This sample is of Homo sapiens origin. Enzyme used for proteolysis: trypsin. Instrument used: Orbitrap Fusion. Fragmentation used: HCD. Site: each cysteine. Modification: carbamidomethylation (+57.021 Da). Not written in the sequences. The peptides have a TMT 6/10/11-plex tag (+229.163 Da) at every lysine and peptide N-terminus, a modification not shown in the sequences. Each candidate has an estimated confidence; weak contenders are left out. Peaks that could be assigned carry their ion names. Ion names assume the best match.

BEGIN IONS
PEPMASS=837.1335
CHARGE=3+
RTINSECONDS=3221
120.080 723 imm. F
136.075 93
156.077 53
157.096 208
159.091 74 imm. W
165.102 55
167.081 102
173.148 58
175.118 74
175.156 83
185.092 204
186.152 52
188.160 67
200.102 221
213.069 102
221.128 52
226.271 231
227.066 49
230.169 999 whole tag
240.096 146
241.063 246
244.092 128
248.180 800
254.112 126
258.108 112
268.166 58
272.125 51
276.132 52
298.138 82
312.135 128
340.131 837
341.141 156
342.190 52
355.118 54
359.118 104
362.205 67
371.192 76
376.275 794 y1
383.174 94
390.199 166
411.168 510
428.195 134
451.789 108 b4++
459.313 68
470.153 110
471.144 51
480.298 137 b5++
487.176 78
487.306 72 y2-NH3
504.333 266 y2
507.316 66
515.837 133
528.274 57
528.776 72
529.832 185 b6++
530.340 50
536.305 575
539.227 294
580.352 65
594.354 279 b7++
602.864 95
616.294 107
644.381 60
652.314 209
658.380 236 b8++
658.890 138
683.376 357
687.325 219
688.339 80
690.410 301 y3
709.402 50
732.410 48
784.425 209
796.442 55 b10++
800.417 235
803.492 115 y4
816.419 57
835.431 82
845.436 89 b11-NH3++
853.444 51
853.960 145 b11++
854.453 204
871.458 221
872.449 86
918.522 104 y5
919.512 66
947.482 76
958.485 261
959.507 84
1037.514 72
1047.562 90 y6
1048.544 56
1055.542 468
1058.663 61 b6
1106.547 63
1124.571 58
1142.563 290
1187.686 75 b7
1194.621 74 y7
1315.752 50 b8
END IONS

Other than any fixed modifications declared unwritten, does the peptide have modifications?
No reportable modification.

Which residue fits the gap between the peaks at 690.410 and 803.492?
Difference 113.082, in line with leucine or isoleucine (L/I) (residue mass 113.084).

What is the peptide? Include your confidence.
1) KVSEGVEQFEDIWQK (very high)